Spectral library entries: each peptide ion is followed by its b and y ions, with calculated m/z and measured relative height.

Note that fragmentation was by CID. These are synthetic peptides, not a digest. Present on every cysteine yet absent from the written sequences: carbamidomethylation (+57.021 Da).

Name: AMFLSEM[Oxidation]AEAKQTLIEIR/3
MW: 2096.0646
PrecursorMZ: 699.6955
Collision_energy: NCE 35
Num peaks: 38
203.085 3 b2
209.126 3 y3 2+
288.203 10 y2
322.211 3 y5 2+
350.153 18 b3
417.246 8 y3
463.237 13 b4
500.811 12 y8 2+
530.330 42 y4
536.330 14 y9 2+
550.269 12 b5
600.851 11 y10 2+
613.283 15 b11 2+
636.370 27 y11 2+
643.414 49 y5
677.312 39 b12 2+
679.312 22 b6
727.836 35 b13 2+
744.461 23 y6
774.409 19 y13 2+
784.378 17 b14 2+
817.925 72 y14 2+
826.347 13 b7
840.920 7 b15 2+
872.520 15 y7
874.467 51 y15 2+
897.384 7 b8
905.442 10 b16 2+
948.001 100 y16 2+
961.984 13 b17 2+
1000.615 7 y8
1013.521 2 y17 2+
1026.427 10 b9
1071.652 4 y9
1097.464 9 b10
1200.695 2 y10
1225.559 6 b11
1271.732 2 y11

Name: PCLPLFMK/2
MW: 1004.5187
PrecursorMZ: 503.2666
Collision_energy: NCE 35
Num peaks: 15
147.113 3 y1
258.091 50 b2
278.153 10 y2
371.175 33 b3
374.725 1 y6 2+
425.222 10 y3
454.740 5 y7 2+
468.228 2 b4
538.306 3 y4
581.312 8 b5
635.359 89 y5
728.380 19 b6
748.443 100 y6
859.420 17 b7
908.473 39 y7

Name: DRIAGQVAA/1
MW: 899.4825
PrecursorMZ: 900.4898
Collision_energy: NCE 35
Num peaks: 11
272.135 1 b2
385.219 1 b3
388.219 1 y4
456.257 1 b4
513.278 1 b5
516.278 1 y6
629.362 1 y7
641.337 4 b6
740.405 6 b7
785.463 100 y8
811.442 13 b8

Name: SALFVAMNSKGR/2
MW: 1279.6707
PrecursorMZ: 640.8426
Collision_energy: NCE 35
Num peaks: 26
232.140 5 y2
272.160 16 b3
346.679 1 y6 2+
360.235 6 y3
382.198 3 y7 2+
419.229 15 b4
431.732 7 y8 2+
447.267 10 y4
505.266 33 y9 2+
518.297 10 b5
525.276 1 b10 2+
561.310 45 y5
561.808 45 y10 2+
589.334 7 b6
597.327 5 y11 2+
692.351 39 y6
720.375 3 b7
763.388 100 y7
834.418 1 b8
862.456 52 y8
921.450 2 b9
1009.525 19 y9
1049.545 1 b10
1106.566 2 b11
1122.609 2 y10
1193.646 1 y11

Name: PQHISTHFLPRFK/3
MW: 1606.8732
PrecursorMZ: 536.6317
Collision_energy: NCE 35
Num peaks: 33
182.092 1 b3 2+
226.119 10 b2
238.634 1 b4 2+
274.171 1 y4 2+
282.150 1 b5 2+
294.181 1 y2
330.713 1 y5 2+
332.674 1 b6 2+
363.178 4 b3
401.204 14 b7 2+
404.247 4 y6 2+
450.282 2 y3
472.777 6 y7 2+
474.738 18 b8 2+
476.262 4 b4
523.301 4 y8 2+
547.335 21 y4
563.294 2 b5
566.817 12 y9 2+
623.359 18 y10 2+
660.419 14 y5
664.341 2 b6
691.888 100 y11 2+
731.391 5 b12 2+
755.917 8 y12 2+
801.400 3 b7
807.488 13 y6
944.547 2 y7
948.469 1 b8
1045.594 1 y8
1061.553 1 b9
1132.626 3 y9
1245.710 1 y10

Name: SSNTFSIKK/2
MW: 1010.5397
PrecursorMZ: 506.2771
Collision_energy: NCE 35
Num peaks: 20
147.113 12 y1
175.071 17 b2
238.166 1 y4 2+
275.208 27 y2
289.114 5 b3
362.224 7 y6 2+
388.292 19 y3
390.162 22 b4
419.245 100 y7 2+
433.224 4 b8 2+
462.761 72 y8 2+
475.324 73 y4
537.230 7 b5
622.392 97 y5
624.262 9 b6
723.440 79 y6
737.346 25 b7
837.483 61 y7
865.441 10 b8
924.515 3 y8

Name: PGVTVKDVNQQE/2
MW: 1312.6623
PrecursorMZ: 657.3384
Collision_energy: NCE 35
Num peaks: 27
254.150 19 b3
276.119 20 y2
355.198 16 b4
398.732 1 b8 2+
404.178 8 y3
430.709 1 y7 2+
454.266 50 b5
480.243 1 y8 2+
518.221 31 y4
519.783 18 b10 2+
530.767 1 y9 2+
580.301 1 y10 2+
582.361 34 b6
583.812 100 b11 2+
608.812 2 y11 2+
617.289 10 y5
697.388 22 b7
732.316 14 y6
796.456 64 b8
860.411 54 y7
910.499 37 b9
959.479 21 y8
1038.558 61 b10
1060.527 30 y9
1159.595 4 y10
1166.616 1 b11
1216.617 3 y11

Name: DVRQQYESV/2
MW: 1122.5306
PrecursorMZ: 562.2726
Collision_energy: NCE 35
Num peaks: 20
205.118 28 y2
215.103 3 b2
250.135 1 b4 2+
314.164 1 b5 2+
334.161 7 y3
371.204 9 b3
395.696 2 b6 2+
455.225 1 y7 2+
460.217 12 b7 2+
497.224 15 y4
499.262 5 b4
503.733 100 b8 2+
625.283 3 y5
627.321 27 b5
753.341 6 y6
790.384 31 b6
909.442 10 y7
919.427 76 b7
1006.459 7 b8
1008.511 1 y8

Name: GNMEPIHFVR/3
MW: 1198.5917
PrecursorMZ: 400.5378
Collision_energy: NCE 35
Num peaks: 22
172.072 11 b2
175.119 4 y1
211.132 1 y3 2+
274.187 1 y2
279.661 2 y4 2+
303.112 6 b3
336.203 2 y5 2+
384.729 100 y6 2+
390.179 1 b7 2+
421.256 1 y3
432.155 2 b4
449.251 24 y7 2+
463.713 2 b8 2+
513.247 2 b9 2+
514.771 52 y8 2+
529.208 1 b5
558.315 1 y4
642.292 1 b6
671.399 1 y5
768.452 1 y6
779.350 1 b7
897.494 1 y7

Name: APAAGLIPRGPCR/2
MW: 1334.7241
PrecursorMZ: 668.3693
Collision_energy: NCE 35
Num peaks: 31
240.134 34 b3
311.171 19 b4
335.150 2 y2
368.193 15 b5
371.693 16 y6 2+
424.261 8 b9 2+
428.235 14 y7 2+
432.202 18 y3
452.772 9 b10 2+
481.277 79 b6
484.777 11 y8 2+
489.224 100 y4
501.298 12 b11 2+
513.287 28 y9 2+
548.806 70 y10 2+
581.313 16 b12 2+
584.324 95 y11 2+
594.361 94 b7
632.851 72 y12 2+
645.325 21 y5
691.414 5 b8
742.378 89 y6
847.515 63 b9
855.462 16 y7
904.536 14 b10
968.546 8 y8
1001.589 2 b11
1025.567 20 y9
1096.604 12 y10
1161.620 53 b12
1167.641 4 y11

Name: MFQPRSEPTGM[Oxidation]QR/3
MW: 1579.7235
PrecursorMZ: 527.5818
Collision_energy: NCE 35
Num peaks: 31
152.092 1 y2 2+
175.119 2 y1
254.121 1 y4 2+
279.116 14 b2
303.178 1 y2
353.171 17 y6 2+
374.184 1 b6 2+
407.175 13 b3
417.692 3 y7 2+
438.705 13 b7 2+
450.213 3 y3
461.208 1 y8 2+
487.232 4 b8 2+
504.228 3 b4
507.234 8 y4
537.755 2 b9 2+
539.259 2 y9 2+
566.266 1 b10 2+
587.785 55 y10 2+
608.282 3 y5
639.784 1 b11 2+
651.815 100 y11 2+
660.329 2 b5
703.813 1 b12 2+
705.335 14 y6
725.349 42 y12 2+
747.361 1 b6
834.377 1 y7
876.403 9 b7
921.409 1 y8
1074.504 1 b9

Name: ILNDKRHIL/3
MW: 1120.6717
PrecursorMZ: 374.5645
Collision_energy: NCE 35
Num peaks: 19
132.102 1 y1
227.175 7 b2
245.186 1 y2
269.677 1 y4 2+
333.724 51 y5 2+
341.218 1 b3
391.238 2 y6 2+
439.254 6 b7 2+
448.259 75 y7 2+
456.245 11 b4
495.796 7 b8 2+
504.801 100 y8 2+
538.346 1 y4
584.340 1 b5
666.441 1 y5
740.441 1 b6
781.468 1 y6
877.500 1 b7
895.511 1 y7

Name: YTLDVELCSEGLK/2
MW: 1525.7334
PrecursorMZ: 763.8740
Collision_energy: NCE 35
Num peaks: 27
260.197 3 y2
265.118 7 b2
317.218 9 y3
347.165 2 y6 2+
378.202 19 b3
446.261 7 y4
468.229 1 y8 2+
493.229 16 b4
533.293 31 y5
575.276 6 y10 2+
592.298 21 b5
631.818 22 y11 2+
682.342 5 y12 2+
693.324 52 y6
721.340 19 b6
806.408 59 y7
834.424 12 b7
935.450 100 y8
994.455 11 b8
1034.519 32 y9
1081.487 3 b9
1149.546 49 y10
1210.530 8 b10
1262.630 29 y11
1267.551 3 b11
1363.677 5 y12
1380.635 14 b12

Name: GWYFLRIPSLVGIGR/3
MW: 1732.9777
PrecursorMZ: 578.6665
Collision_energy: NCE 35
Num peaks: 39
173.116 1 y3 2+
175.119 1 y1
232.140 2 y2
244.108 29 b2
251.161 2 y5 2+
307.703 1 y6 2+
345.224 6 y3
351.219 1 y7 2+
399.745 44 y8 2+
402.246 52 y4
407.171 15 b3
412.216 18 b6 2+
456.287 8 y9 2+
468.758 27 b7 2+
501.314 22 y5
517.285 7 b8 2+
534.338 27 y10 2+
554.240 10 b4
560.801 13 b9 2+
590.880 37 y11 2+
614.398 6 y6
617.343 29 b10 2+
664.414 57 y12 2+
666.877 44 b11 2+
667.324 50 b5
695.388 13 b12 2+
701.430 8 y7
745.946 100 y13 2+
751.930 7 b13 2+
780.440 6 b14 2+
798.483 31 y8
823.425 11 b6
838.985 1 y14 2+
911.567 4 y9
936.509 25 b7
1067.668 1 y10
1120.594 1 b9
1233.678 2 b10
1332.746 1 b11